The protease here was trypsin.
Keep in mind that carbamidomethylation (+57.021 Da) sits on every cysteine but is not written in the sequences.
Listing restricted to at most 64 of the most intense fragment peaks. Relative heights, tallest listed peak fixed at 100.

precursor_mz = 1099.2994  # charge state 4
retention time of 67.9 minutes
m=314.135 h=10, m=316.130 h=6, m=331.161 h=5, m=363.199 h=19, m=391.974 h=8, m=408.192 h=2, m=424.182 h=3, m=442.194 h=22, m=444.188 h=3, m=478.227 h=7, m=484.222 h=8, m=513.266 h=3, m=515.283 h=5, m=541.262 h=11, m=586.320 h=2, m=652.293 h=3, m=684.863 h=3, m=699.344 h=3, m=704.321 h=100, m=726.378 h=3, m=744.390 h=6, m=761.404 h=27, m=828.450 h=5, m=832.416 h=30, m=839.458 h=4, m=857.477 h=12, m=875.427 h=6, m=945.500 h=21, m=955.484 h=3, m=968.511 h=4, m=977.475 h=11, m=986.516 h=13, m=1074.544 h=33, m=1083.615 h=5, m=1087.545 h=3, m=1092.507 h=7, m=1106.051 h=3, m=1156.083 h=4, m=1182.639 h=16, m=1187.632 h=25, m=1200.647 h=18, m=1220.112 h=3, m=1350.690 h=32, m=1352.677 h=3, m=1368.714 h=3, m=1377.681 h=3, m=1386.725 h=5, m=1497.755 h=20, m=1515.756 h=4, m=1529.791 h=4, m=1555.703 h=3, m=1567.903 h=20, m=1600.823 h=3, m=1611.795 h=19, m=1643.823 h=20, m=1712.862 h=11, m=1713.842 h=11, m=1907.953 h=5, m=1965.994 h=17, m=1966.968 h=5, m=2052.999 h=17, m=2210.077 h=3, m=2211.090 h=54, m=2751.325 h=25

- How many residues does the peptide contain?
  39 amino acid residues.

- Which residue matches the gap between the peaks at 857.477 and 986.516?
  For a gap of 129.039, the match is glutamate (E), with residue mass 129.043.

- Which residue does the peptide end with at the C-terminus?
  The residue is arginine (R).

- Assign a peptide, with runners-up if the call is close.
  ASIKDQTIELTWEQPTDQVSASGPVTNFYIELKPEDSTR [very high]

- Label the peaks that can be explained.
    314.135 int(PTD)
  316.130 int(WE)
  363.199 y3
  442.194 int(QPTD)
  444.188 int(WEQ)
  478.227 y4
  515.283 b5
  541.262 int(PTDQV)
  684.863 b12-H2O(2+)
  704.321 y6
  726.378 b7-H2O
  744.390 b7
  832.416 y7
  839.458 b8-H2O
  857.477 b8
  945.500 y8
  968.511 b9-H2O
  986.516 b9
  1074.544 y9
  1106.051 y20(2+)
  1182.639 b11-H2O
  1187.632 y10
  1200.647 b11
  1350.690 y11
  1368.714 b12-H2O
  1386.725 b12
  1497.755 y12
  1515.756 b13
  1611.795 y13
  1643.823 b14
  1712.862 y14
  1965.994 y17
  2211.090 y20
  2751.325 y25
Probable second peptide in the scan: FSQLDVNAPEFIPGQPFYYKPEGVISCNTDSEPSTETVK/4 at m/z 1098.53, with y7 761.404, b8 875.427, y9 977.475, y10 1092.507